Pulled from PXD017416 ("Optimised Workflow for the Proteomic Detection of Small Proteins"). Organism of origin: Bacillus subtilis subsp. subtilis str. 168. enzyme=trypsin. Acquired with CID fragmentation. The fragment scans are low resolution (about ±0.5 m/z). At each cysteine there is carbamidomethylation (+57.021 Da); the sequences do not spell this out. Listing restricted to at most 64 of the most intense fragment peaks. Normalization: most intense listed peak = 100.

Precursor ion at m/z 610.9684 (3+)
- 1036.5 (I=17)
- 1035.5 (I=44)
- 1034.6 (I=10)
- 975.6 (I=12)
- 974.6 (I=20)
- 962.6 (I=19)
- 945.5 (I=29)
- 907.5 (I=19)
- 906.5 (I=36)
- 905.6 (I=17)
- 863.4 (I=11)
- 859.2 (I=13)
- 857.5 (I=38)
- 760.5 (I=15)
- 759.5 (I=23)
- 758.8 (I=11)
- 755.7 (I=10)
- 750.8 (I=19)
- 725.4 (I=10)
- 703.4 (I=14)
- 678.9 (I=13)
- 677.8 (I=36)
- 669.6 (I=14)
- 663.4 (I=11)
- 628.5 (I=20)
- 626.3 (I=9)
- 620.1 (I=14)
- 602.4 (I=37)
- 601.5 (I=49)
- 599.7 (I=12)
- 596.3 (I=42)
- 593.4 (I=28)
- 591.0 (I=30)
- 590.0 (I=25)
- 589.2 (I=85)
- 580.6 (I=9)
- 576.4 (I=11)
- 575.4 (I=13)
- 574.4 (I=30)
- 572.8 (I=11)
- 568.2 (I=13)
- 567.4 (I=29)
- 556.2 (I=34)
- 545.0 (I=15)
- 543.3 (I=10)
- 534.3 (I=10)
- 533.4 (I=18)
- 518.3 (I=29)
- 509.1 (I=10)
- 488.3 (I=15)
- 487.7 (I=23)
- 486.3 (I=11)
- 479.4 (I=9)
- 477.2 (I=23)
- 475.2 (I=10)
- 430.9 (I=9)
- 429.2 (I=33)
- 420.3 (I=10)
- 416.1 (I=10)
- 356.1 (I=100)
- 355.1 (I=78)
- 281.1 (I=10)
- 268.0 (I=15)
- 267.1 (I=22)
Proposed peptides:
#1 [+43.0058]-AAQYVRQNPGEVCPAK (likely)
Precursor neutral mass: 1829.883 Da
Interpreted peaks: 857.5 (y8), 677.8 (y12^2+), 429.2 (y8^2+), 574.4 (y5), 477.2 (b4), 628.5 (y11^2+), 974.6 (b8), 703.4 (y6), 575.4 (y5 M+1), 859.2 (y15^2+), 975.6 (b8 M+1), 758.8 (b13^2+), 486.3 (y9^2+), 475.2 (y4), 430.9 (b7^2+)